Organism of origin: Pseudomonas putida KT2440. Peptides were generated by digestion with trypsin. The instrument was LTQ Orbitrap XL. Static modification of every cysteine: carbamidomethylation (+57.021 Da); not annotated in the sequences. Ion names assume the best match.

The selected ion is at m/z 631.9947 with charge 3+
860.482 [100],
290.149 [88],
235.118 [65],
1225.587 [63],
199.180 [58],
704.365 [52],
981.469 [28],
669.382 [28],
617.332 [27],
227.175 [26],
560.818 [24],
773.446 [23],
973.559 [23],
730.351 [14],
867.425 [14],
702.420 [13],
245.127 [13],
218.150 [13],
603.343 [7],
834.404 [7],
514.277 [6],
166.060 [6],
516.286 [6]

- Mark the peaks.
  235.12,internal HP
1225.59,y10
199.18,a2
704.37,y6
981.47,y8
669.38,b6
617.33,y5
227.18,b2
730.35,y12++
867.43,y7
245.13,internal PF
834.40,y14++
514.28,b9++
516.29,y4

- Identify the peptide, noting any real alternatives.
  ILAHPHPFNYSTINNR (99%)
Probably co-isolated: AAFLSAVAKGEAK (2+, m/z 631.86): y2 218.15, b3 290.15, y6 603.34, y8 773.45, y9 860.48, y10 973.56